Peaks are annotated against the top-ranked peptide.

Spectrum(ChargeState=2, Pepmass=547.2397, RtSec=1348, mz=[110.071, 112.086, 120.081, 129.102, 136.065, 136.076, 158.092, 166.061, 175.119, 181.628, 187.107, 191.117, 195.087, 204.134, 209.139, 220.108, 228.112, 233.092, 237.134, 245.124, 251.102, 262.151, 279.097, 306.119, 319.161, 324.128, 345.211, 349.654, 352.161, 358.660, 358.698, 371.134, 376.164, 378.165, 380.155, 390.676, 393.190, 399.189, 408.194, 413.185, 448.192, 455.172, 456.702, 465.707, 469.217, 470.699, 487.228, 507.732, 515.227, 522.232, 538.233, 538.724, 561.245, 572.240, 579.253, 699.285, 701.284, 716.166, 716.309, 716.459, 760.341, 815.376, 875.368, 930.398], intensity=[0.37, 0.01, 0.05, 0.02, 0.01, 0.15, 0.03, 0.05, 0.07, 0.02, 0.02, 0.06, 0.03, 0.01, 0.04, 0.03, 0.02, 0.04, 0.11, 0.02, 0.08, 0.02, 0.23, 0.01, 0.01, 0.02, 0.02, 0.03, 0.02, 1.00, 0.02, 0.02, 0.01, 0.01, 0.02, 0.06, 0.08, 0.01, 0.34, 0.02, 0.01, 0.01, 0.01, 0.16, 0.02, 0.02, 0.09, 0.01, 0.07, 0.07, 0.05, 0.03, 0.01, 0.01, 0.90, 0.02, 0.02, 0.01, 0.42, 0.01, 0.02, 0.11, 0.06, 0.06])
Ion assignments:
175.119 y1 +R
262.151 y2 +S
393.190 y3 +M
522.232 y4 +E
579.253 y5 +G
716.309 y6 +H
358.660 y6²⁺
815.376 y7 +V
408.194 y7²⁺
930.398 y8 +D
465.707 y8²⁺
279.097 b2 +YD
378.165 b3 +V
515.227 b4 +H
572.240 b5 +G
701.284 b6 +E
158.092 y1-NH3
245.124 y2-NH3
376.164 y3-NH3
561.245 y5-H2O
699.285 y6-NH3
349.654 y6-H2O²⁺
399.189 y7-H2O²⁺
456.702 y8-H2O²⁺
251.102 a2
487.228 a4
538.233 parent-H2O²⁺
538.724 parent-NH3²⁺
195.087 int. HG
209.139 int. VH-CO
237.134 int. VH
306.119 int. HGE-H2O
324.128 int. HGE
352.161 int. DVH
455.172 int. HGEM
110.071 imm H
112.086 imm R-NH3
136.076 imm Y
Top candidate: YDVHGEMSR (very strong, 99%)
Modifications: none; Elemental formula: C45H68N14O16S; Explained intensity: 88%; Bond coverage: 8 of 8; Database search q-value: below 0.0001

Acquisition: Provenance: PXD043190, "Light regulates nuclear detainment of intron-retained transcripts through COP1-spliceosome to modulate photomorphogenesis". Source organism: Arabidopsis thaliana. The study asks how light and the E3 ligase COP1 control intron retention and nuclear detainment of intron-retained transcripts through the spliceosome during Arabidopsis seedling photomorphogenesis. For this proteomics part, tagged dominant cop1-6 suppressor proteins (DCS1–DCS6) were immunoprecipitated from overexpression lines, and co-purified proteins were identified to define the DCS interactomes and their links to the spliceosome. Recorded for this sample: genotype: DCS1 overexpression (YFP tag); treatment: immunoprecipitation bait DCS1 (YFP tag). The protein sample was treated with trypsin for digestion. Fragmentation: HCD; instrument: Orbitrap Fusion.